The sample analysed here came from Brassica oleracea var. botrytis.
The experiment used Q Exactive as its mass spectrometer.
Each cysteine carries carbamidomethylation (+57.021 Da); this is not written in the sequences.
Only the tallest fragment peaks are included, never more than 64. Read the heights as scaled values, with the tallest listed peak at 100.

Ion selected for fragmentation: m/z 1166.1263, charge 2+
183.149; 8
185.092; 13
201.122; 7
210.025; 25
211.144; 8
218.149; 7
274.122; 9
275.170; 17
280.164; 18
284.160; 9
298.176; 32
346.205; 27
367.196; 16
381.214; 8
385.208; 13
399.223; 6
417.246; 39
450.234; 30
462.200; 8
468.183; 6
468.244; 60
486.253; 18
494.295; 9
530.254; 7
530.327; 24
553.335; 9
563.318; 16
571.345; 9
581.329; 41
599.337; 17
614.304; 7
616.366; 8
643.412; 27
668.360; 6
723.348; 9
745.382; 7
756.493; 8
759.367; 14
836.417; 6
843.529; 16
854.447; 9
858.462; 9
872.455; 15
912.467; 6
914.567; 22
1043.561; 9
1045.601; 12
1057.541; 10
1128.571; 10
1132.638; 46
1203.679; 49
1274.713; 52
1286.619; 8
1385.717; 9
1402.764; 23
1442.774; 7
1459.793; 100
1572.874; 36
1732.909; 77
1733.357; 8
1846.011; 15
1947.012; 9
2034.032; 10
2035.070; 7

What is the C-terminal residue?
Lysine, symbol K.

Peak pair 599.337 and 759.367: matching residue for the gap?
Subtraction gives 160.030, which matches the residue mass of cysteine (C) with carbamidomethylation (160.031).

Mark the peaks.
{"1459.793": "y16", "1732.909": "y18", "468.244": "b5-H2O", "1274.713": "y14", "1203.679": "y13", "1132.638": "y12", "581.329": "b6-H2O", "417.246": "y5", "1572.874": "y17", "298.176": "b3", "643.412": "y7", "346.205": "y4", "530.327": "y6", "1402.764": "y15", "914.567": "y10", "280.164": "b3-H2O", "486.253": "b5", "275.170": "y3", "599.337": "b6", "367.196": "b4-H2O", "843.529": "y9", "872.455": "b8", "1846.011": "y19", "759.367": "b7", "185.092": "b2", "385.208": "b4", "1045.601": "y11", "2034.032": "y21", "1128.571": "b11", "1057.541": "b10", "854.447": "b8-H2O", "571.345": "a6", "274.122": "int(IC)", "1947.012": "y20", "1385.717": "y15-NH3", "183.149": "int(PI-CO)", "211.144": "int(PI)", "462.200": "int(STIC)", "1286.619": "b13", "756.493": "y8", "1442.774": "y16-NH3", "218.149": "y2", "201.122": "y2-NH3", "399.223": "int(PIST)"}

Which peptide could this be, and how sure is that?
SPISTICLGQAASMASLLLAAGAK
Confidence: 99%